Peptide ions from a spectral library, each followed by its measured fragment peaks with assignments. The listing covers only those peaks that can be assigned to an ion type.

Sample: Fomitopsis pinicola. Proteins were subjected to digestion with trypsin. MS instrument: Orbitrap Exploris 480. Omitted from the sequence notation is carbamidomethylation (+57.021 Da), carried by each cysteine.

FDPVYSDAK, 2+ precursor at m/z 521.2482
120.081/100 = imm. F
129.102/30 = y1-H2O+
130.086/13 = y1-NH3+
136.076/14 = imm. Y
147.113/30 = y1+
169.134/81 = int PV-CO
197.129/47 = int PV
200.139/5 = y2-H2O+
218.150/53 = y2+
235.107/41 = a2+
263.104/27 = b2+
333.176/12 = y3+
360.193/6 = int PVY
366.130/10 = int YSD
390.201/44 = y7++
420.210/22 = y4+
437.168/5 = int YSDA
562.253/24 = int PVYSD
565.258/8 = y5-H2O+
583.273/86 = y5+
682.343/41 = y6+
779.393/62 = y7+
894.417/5 = y8+
Match confidence: 99%

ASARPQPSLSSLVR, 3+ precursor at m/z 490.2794
131.082/47 = a2+
159.076/36 = b2+
175.119/77 = y1+
306.166/28 = b6++
474.307/34 = y4+
561.331/100 = y5+
611.330/99 = b6+
655.876/38 = y12++
674.423/60 = y6+
699.405/34 = y13++
761.439/25 = y7+
Match confidence: 99%